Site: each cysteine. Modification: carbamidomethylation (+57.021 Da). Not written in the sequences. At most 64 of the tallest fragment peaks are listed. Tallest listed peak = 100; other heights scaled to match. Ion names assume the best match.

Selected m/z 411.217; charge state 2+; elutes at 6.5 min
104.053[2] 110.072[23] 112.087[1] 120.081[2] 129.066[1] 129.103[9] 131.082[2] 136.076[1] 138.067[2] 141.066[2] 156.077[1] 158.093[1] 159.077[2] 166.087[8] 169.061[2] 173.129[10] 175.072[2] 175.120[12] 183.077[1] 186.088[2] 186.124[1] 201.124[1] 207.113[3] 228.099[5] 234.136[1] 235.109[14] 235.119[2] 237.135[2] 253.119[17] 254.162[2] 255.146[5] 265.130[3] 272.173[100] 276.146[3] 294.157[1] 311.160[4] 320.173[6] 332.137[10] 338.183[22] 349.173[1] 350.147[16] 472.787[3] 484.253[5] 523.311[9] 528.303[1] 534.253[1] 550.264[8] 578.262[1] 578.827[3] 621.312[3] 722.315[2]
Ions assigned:
* 175.120 = y1
* 272.173 = y2
* 484.253 = y4
* 621.312 = y5
* 311.160 = y5++
* 201.124 = b2
* 338.183 = b3
* 550.264 = b5
* 158.093 = y1-NH3
* 254.162 = y2-H2O
* 255.146 = y2-NH3
* 320.173 = b3-H2O
* 173.129 = a2
* 235.119 = int HP
* 237.135 = int VH
* 350.147 = int HPD
* 110.072 = immonium H
* 112.087 = immonium R-NH3
Possible sequences:
1. TVHPDPR (prob. 0.95)
Modifications: none
Chemical formula: C35H56N12O11
Calculated mass: 820.4192 Da
Matched intensity: 65%
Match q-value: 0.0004
Protein's organism: Homo sapiens
Observed mass: 820.419 Da
Peptide ends: one end was not made by the enzyme

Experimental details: The origin of the sample is Homo sapiens. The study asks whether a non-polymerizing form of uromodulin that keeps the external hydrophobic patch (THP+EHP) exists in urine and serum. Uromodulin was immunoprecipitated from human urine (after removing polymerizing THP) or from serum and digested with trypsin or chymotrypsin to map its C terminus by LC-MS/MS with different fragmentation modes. Conditions of this sample: method: Orbitrap Fusion Lumos, chymotrypsin digest, EThcD. The protease here was chymotrypsin. Tandem mass spectra were obtained by HCD.